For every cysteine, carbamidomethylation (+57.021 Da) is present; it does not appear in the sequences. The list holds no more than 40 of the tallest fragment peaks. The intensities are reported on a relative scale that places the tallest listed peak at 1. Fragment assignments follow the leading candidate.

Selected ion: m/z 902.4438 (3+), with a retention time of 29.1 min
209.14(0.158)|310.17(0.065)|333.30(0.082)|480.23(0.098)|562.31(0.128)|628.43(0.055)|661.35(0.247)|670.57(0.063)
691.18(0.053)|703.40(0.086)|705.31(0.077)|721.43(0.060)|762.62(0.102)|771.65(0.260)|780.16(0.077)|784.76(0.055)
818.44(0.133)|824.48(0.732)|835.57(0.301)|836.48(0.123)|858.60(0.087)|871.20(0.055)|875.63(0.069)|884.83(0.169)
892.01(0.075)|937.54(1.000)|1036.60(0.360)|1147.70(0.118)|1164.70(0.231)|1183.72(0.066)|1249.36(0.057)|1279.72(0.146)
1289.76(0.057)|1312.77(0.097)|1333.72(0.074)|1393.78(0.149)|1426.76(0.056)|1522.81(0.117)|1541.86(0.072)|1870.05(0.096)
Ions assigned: b2 (209.14), b3 (310.17), y3 (333.30), b5 (480.23), y5 (562.31), y6 (661.35), b7-H2O (703.40), b7 (721.43), b14^2 (771.65), b8-H2O (818.44), y7 (824.48), b15^2 (835.57), b16^2 (884.83), y8 (937.54), y9 (1036.60), y10-NH3 (1147.70), y10 (1164.70), b11 (1183.72), y22^2 (1249.36), y11 (1279.72), b12 (1312.77), y12 (1393.78), b13 (1426.76), y13 (1522.81), b14 (1541.86), y16 (1870.05)
Match: AHTAVKIDPSYENDQVIYVNDASR
P(correct): 99%
Next best: n/a
Mods: none
Calculated mass: 2704.3093 Da
Mass error: +0.1 ppm
Matched intensity: 83%
Bond coverage: 15 of 23
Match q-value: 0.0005

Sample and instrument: Recorded for this sample: run type: fraction series; organism: Candidatus Nanohaloarchaeum antarcticus with Halorubrum lacusprofundi (enrichment co-culture); material: cells (whole cell protein extract); extract: SDS-PAGE gel slice, in-gel trypsin digest; fraction: gel slice 175-315 kDa. Enzyme: trypsin. Recorded on Orbitrap Fusion Lumos. The fragment scans are low resolution (about ±0.5 m/z).